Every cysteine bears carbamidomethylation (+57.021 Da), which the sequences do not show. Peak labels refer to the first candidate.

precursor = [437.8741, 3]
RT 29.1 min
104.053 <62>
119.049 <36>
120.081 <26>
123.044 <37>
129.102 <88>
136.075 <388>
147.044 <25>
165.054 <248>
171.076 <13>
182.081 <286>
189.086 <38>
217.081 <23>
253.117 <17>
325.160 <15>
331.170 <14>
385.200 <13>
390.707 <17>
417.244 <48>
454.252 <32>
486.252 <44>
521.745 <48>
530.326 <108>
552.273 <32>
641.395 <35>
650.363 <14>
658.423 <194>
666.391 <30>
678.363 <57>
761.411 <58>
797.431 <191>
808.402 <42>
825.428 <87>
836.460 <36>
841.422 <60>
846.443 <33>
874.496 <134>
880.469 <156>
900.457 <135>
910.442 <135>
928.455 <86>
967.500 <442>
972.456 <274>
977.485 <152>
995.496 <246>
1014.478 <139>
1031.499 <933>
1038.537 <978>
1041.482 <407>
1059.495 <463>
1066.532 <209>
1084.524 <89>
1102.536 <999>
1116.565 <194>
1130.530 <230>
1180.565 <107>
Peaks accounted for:
m/z 182.081: y1 +Y
m/z 253.117: y2 +A
m/z 1180.565: y9
m/z 385.200: b3 +MPR
m/z 678.363: b5 +HR
m/z 825.428: b6 +F
m/z 972.456: b7 +M[Oxidation]
m/z 1059.495: b8 +S
m/z 1130.530: b9 +A
m/z 1116.565: y9-CH4SO
m/z 331.170: b5-NH3 2+
m/z 808.402: b6-NH3
m/z 995.496: b8-CH4SO
m/z 1041.482: b8-H2O
m/z 1066.532: b9-CH4SO
m/z 650.363: a5
m/z 797.431: a6
m/z 1031.499: a8
m/z 1102.536: a9
m/z 841.422: internal PRHRFM[Oxidation]
m/z 104.053: imm M
m/z 120.081: imm F
m/z 136.075: imm Y
Likeliest peptide: MPRHRFM[Oxidation]SAY [98%]
Mods: oxidation on M7
Formula: C57H86N18O14S2
Error: -0.6 ppm
Share of listed intensity explained: 59%
Bond coverage: 7 of 9
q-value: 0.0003
Protein match: Splicing factor 3A subunit 2 (SF3A2, Q15428)
Stretches of unproven order: P2-R3, H4-R5

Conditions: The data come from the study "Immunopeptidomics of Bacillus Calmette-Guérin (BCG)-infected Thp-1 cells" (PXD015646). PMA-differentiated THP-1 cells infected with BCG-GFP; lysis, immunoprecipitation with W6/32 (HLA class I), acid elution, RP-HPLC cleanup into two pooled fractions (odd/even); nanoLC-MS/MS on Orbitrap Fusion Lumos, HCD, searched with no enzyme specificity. Sample conditions: organism: Homo sapiens infected with Mycobacterium bovis BCG; strain: THP-1; material: macrophage-like cells (PMA-differentiated); treatment: infection with BCG-GFP; extract: HLA class I-bound peptides (W6/32 immunoprecipitation); fraction: pooled odd HPLC fractions. The peptides were measured without protease digestion. The measurements were made on Orbitrap Fusion Lumos.